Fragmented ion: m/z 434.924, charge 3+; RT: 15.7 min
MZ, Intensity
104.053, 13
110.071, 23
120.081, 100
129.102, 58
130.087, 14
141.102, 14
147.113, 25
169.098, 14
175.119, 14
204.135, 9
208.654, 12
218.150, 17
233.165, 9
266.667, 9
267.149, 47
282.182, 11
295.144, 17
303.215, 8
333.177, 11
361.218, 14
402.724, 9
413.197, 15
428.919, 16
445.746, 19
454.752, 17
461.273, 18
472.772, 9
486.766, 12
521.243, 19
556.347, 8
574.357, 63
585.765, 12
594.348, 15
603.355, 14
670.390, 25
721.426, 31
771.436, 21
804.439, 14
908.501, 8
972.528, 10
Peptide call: PAIIHTGGGPALAK (near certain)
PTMs: none; Formula: C59H99N17O16; Intensity explained: 47%; From protein: Ornithine cyclodeaminase (MMP1218, Q6LXX7); Residues: 214-227; Neutral mass: 1301.750 Da; Specificity: one end was not made by the enzyme; Residues whose order the peaks leave open: P10-A11
Peak annotations: 110.071 -> imm(H); 129.102 -> y1-H2O; 130.087 -> y1-NH3; 141.102 -> a2; 147.113 -> y1; 169.098 -> b2; 218.150 -> y2; 266.667 -> b5²⁺; 282.182 -> b3; 402.724 -> b9²⁺; 428.919 -> precursor-H2O³⁺; 445.746 -> y10-H2O²⁺; 454.752 -> y10²⁺; 486.766 -> b11²⁺; 556.347 -> y6; 594.348 -> y13-H2O²⁺; 603.355 -> y13²⁺; 670.390 -> y8; 771.436 -> y9; 804.439 -> b9; 908.501 -> y10; 972.528 -> b11

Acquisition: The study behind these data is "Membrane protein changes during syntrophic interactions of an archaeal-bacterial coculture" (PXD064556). Species listed for the study: Nitratidesulfovibrio vulgaris str. Hildenborough and Methanococcus maripaludis S2. The sample: treatment: monoculture; material: whole cells; medium: CCMA medium, anaerobic, 37 °C; time: stationary phase. Digestion was done with trypsin. Acquired on Orbitrap Exploris 480 with HCD.